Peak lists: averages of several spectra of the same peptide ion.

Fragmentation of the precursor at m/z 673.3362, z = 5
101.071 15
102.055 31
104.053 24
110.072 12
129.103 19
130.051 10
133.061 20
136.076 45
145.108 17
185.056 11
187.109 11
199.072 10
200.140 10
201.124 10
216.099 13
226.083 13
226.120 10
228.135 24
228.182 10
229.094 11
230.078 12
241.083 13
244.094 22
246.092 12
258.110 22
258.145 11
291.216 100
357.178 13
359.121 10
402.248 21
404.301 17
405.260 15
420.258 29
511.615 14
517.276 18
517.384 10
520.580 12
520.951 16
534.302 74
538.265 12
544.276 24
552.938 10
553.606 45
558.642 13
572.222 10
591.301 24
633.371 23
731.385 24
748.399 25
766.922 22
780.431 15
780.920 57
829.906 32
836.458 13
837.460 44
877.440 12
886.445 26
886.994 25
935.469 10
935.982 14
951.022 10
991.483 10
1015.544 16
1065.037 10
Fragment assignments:
291.22	y1 +K(itraq4)
420.26	y2 +E
534.30	y3 +N
633.37	y4 +V
748.40	y5 +D
877.44	y6 +E
991.48	y7 +N
520.58	b9^3+
829.91	b10^2+ +V
553.61	b10^3+
886.45	b11^2+ +I
591.30	b11^3+
935.98	b12^2+ +V
402.25	y2-H2O
517.28	y3-NH3
780.92	b10-H3PO4^2+
837.46	b11-H3PO4^2+
886.99	b12-H3PO4^2+
951.02	b13-H3PO4^2+
1015.54	b14-H3PO4^2+
200.14	VQ-CO internal
216.10	NE-CO internal
226.08	NE-H2O internal
228.14	VQ internal
230.08	DN internal
244.09	NE internal
246.09	MN internal
258.11	QE internal
357.18	VQE internal
359.12	NED internal
101.07	imm Q
102.06	imm E
104.05	imm M
145.11	intact tag
Peptide call: (itraq4)-EK(itraq4)DTES(ph)K(itraq4)DNVIVQEIMNEDVNEK(itraq4)
Probability: 55%
Alternative assignments: (itraq4)-EK(itraq4)DT(ph)ESK(itraq4)DNVIVQEIMNEDVNEK(itraq4), probability 45%

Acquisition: Organism: Plasmodium falciparum. The fragmentation method was HCD.